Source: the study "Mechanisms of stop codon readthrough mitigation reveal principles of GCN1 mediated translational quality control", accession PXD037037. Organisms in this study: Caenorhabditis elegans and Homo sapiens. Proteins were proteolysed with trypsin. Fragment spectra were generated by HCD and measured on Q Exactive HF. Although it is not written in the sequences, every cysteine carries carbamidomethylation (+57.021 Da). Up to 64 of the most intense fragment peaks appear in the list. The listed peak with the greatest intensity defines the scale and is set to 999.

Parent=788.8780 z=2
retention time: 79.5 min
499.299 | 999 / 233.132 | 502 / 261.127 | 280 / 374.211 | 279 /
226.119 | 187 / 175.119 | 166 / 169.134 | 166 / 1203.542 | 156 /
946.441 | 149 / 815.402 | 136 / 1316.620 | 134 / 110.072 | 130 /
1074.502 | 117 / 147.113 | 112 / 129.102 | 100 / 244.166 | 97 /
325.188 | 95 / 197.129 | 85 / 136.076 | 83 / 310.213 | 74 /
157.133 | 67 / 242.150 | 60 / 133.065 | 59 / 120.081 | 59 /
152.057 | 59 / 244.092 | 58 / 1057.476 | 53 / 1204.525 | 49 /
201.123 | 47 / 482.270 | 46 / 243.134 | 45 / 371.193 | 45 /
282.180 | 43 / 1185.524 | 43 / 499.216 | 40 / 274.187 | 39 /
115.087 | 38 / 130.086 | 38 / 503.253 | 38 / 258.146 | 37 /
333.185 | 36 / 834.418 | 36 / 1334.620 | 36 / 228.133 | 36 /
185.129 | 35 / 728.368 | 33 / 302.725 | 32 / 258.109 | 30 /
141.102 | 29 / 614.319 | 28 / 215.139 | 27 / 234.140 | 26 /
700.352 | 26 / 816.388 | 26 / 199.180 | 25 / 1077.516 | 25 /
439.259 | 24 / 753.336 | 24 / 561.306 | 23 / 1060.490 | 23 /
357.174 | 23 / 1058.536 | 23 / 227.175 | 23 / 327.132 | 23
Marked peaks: y1 +R at 175.119; y2 +V at 274.187; y5 +PGA at 499.299; y7 +ND at 728.368; y8 +S at 815.402; y9 +M at 946.441; y10 +Q at 1074.502; y11 +E at 1203.542; y12 +L at 1316.620; b2 +M[+15.9949]I at 261.127; b3 +L at 374.211; b4 +E at 503.253; y5-NH3 at 482.270; y10-NH3 at 1057.476; y11-H2O at 1185.524; b2-CH4SO at 197.129; b3-CH4SO at 310.213; a2 at 233.132; internal IL-CO at 199.180; internal LE-CO at 215.139; internal PGA at 226.119; internal IL at 227.175; internal GAV at 228.133; internal LE at 243.134; internal EQ at 258.109; internal PGAV at 325.188; internal NDP at 327.132; internal LEQ at 371.193
Sequence: M[+15.9949]ILEQMSNDPGAVR 0.99
Formula: C64H109N19O23S2; Calculated mass: 1575.7385 Da; Matched intensity: 68%; Cleavages seen: 9 of 13; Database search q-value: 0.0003; Source protein: Stress-induced-phosphoprotein 1 (sti-1, O16259); Taxon: Caenorhabditis elegans; Stretches of unproven order: M1-I2, N8-D9, P10-A12